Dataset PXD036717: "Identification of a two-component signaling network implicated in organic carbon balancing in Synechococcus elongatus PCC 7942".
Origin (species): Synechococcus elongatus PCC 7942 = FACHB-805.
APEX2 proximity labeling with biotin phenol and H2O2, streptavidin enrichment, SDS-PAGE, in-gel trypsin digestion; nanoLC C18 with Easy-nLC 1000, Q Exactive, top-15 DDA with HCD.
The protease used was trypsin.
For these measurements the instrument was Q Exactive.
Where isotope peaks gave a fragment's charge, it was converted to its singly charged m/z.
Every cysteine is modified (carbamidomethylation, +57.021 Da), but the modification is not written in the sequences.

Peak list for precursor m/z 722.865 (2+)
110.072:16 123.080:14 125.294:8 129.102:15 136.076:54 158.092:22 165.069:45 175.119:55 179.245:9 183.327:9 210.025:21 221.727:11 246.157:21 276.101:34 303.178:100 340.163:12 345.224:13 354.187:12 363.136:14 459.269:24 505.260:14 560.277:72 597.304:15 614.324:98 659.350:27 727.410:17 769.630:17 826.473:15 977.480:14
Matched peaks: 175.119 (y1), 303.178 (y2), 614.324 (y5), 727.410 (y6), 826.473 (y7), 276.101 (b2), 363.136 (b3), 158.092 (y1-NH3), 597.304 (y5-NH3)
Possible identities:
  M[Oxidation]QSQQVLPVDQR	99%
Molecular formula: C59H101N19O21S
Organism: Synechococcus elongatus
Measured neutral mass: 1443.715 Da